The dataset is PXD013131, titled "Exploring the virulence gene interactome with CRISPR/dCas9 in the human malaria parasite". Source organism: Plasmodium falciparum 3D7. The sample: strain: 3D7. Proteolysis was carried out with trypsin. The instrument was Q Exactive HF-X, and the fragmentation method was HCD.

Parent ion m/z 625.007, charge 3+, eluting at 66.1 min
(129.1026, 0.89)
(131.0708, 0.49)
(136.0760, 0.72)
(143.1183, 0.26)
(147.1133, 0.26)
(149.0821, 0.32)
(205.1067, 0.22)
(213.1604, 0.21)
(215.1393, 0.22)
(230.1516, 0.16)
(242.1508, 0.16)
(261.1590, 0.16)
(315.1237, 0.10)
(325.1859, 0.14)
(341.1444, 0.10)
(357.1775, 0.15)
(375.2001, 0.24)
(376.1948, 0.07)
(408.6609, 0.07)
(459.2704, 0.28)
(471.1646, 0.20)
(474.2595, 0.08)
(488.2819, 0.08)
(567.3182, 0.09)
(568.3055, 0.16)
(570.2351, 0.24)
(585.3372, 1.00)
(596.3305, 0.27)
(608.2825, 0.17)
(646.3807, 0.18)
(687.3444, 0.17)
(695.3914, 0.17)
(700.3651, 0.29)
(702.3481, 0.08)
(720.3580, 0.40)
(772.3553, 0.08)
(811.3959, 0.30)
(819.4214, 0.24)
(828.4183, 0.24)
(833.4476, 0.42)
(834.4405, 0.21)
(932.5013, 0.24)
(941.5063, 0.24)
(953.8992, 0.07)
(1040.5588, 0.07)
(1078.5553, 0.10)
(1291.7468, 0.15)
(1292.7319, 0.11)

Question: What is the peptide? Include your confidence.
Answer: ISKEDFIVLQDPLNNK 99%

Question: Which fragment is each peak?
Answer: {"y1": 147.1133, "y2": 261.1590, "y3": 375.2001, "y4": 488.2819, "y5": 585.3372, "y6": 700.3651, "y7": 828.4183, "y8": 941.5063, "y9": 1040.5588, "b6": 720.3580, "b7": 833.4476, "b8": 932.5013, "y1-18": 129.1026, "y5-17": 568.3055, "y7-17": 811.3959, "b6-18": 702.3481, "int. PLN": 325.1859, "int. QDP": 341.1444, "int. LQD": 357.1775}